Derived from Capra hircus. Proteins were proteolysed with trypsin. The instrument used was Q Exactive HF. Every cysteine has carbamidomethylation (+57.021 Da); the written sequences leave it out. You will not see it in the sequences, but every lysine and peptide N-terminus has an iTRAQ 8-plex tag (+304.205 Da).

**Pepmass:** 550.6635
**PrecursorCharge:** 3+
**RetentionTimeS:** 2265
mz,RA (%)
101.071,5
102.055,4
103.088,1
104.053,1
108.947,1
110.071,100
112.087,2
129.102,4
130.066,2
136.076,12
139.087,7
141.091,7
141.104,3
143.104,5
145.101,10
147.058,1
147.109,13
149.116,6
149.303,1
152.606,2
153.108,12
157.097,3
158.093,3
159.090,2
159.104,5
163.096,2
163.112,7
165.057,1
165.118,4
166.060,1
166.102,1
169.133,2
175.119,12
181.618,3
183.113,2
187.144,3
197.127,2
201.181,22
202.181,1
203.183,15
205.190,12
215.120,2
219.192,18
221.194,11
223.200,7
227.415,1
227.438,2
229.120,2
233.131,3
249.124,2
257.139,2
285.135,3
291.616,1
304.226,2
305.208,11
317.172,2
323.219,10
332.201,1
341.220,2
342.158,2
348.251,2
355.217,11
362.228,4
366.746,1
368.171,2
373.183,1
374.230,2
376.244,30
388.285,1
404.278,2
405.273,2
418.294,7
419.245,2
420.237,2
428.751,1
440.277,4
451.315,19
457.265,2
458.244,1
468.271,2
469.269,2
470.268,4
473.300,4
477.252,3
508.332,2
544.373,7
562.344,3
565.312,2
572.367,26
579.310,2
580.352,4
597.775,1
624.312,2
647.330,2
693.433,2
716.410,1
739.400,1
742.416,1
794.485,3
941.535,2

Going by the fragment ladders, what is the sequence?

Precursor (3+) at m/z 550.6635: neutral mass 1648.969 Da.

Stepping through the y ions from the C-terminus, beginning from water plus a proton (19.018):
y1 451.315: +432.297 = K(+304.21)
y2 580.352: +129.037 = E
y3 693.433: +113.081 = L/I
y4 794.485: +101.052 = T
Difference between MH+ and the last y ion: 855.49 = a gap, left open

Take a proton (1.007) as the start and read the b series from the N-terminus:
b1 376.244: +375.237 = A with the terminal +304.21
b2 473.300: +97.056 = P
b3 572.367: +99.067 = V

Across the two ladders, b 572.367 to the complement of y 794.485: 284.13 = a mass that would fit F + H

Together the steps give APV[gap 284.13]TLEK, with each open stretch written as its mass. Each L may be isoleucine.

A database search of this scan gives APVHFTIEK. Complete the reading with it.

284.13: HF, 284.127 by calculation
Peptide mass: 1648.976 Da (calculated).

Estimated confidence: 99%
Assignments:
ion	m/z
imm. E	102.055
imm. H	110.071
a1+	348.251
b4++	355.217
b1+	376.244
b5++	428.751
y1+	451.315
b6-H2O++	470.268
b2+	473.300
a3+	544.373
y2-H2O+	562.344
b3+	572.367
y2+	580.352
y3+	693.433
y4+	794.485